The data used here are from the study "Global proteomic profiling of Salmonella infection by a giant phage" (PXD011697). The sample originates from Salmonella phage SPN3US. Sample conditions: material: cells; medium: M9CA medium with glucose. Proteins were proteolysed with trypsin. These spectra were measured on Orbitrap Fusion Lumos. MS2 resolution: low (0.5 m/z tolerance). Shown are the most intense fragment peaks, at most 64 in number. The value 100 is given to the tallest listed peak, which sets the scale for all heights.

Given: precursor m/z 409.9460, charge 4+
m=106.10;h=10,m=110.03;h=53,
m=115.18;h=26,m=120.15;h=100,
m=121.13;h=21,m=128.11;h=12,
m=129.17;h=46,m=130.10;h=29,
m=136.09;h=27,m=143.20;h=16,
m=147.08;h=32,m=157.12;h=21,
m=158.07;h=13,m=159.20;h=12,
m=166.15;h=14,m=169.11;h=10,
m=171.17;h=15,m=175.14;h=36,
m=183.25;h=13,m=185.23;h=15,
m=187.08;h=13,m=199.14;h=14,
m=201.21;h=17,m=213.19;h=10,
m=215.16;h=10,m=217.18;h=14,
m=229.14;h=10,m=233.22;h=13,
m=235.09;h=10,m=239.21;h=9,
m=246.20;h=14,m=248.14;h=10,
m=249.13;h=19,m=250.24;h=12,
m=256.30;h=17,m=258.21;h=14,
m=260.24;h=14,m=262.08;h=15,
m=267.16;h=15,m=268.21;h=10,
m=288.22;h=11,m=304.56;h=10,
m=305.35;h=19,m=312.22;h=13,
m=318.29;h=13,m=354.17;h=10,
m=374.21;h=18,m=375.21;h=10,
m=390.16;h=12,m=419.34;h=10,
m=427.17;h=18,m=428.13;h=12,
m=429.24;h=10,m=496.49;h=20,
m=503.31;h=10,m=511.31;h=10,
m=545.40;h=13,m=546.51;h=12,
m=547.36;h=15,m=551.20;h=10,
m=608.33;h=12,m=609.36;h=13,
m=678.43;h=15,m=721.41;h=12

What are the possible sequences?
* EHC(+57.02)IFLDNPHQAR (0.99)

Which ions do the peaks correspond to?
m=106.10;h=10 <n/a>,m=110.03;h=53 <imm H>,
m=115.18;h=26 <n/a>,m=120.15;h=100 <imm F>,
m=121.13;h=21 <n/a>,m=128.11;h=12 <n/a>,
m=129.17;h=46 <n/a>,m=130.10;h=29 <n/a>,
m=136.09;h=27 <n/a>,m=143.20;h=16 <n/a>,
m=147.08;h=32 <n/a>,m=157.12;h=21 <n/a>,
m=158.07;h=13 <n/a>,m=159.20;h=12 <n/a>,
m=166.15;h=14 <n/a>,m=169.11;h=10 <n/a>,
m=171.17;h=15 <n/a>,m=175.14;h=36 <y1>,
m=183.25;h=13 <n/a>,m=185.23;h=15 <n/a>,
m=187.08;h=13 <n/a>,m=199.14;h=14 <n/a>,
m=201.21;h=17 <n/a>,m=213.19;h=10 <n/a>,
m=215.16;h=10 <n/a>,m=217.18;h=14 <n/a>,
m=229.14;h=10 <n/a>,m=233.22;h=13 <n/a>,
m=235.09;h=10 <n/a>,m=239.21;h=9 <a2>,
m=246.20;h=14 <y2>,m=248.14;h=10 <n/a>,
m=249.13;h=19 <b2-H2O>,m=250.24;h=12 <n/a>,
m=256.30;h=17 <n/a>,m=258.21;h=14 <n/a>,
m=260.24;h=14 <n/a>,m=262.08;h=15 <n/a>,
m=267.16;h=15 <b2>,m=268.21;h=10 <n/a>,
m=288.22;h=11 <n/a>,m=304.56;h=10 <n/a>,
m=305.35;h=19 <n/a>,m=312.22;h=13 <n/a>,
m=318.29;h=13 <n/a>,m=354.17;h=10 <n/a>,
m=374.21;h=18 <y3>,m=375.21;h=10 <n/a>,
m=390.16;h=12 <n/a>,m=419.34;h=10 <y7²⁺>,
m=427.17;h=18 <b3>,m=428.13;h=12 <n/a>,
m=429.24;h=10 <n/a>,m=496.49;h=20 <n/a>,
m=503.31;h=10 <n/a>,m=511.31;h=10 <y4>,
m=545.40;h=13 <n/a>,m=546.51;h=12 <n/a>,
m=547.36;h=15 <n/a>,m=551.20;h=10 <n/a>,
m=608.33;h=12 <y5>,m=609.36;h=13 <n/a>,
m=678.43;h=15 <n/a>,m=721.41;h=12 <n/a>

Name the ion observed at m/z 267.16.
mz=267.16; ion=b2; description=the first 2 residues (EH), charge 1+

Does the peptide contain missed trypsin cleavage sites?
No site was missed.

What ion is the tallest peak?
The peak at m/z 120.15 belongs to imm F, i.e. the immonium ion of phenylalanine.

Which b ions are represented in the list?
b2 and b3.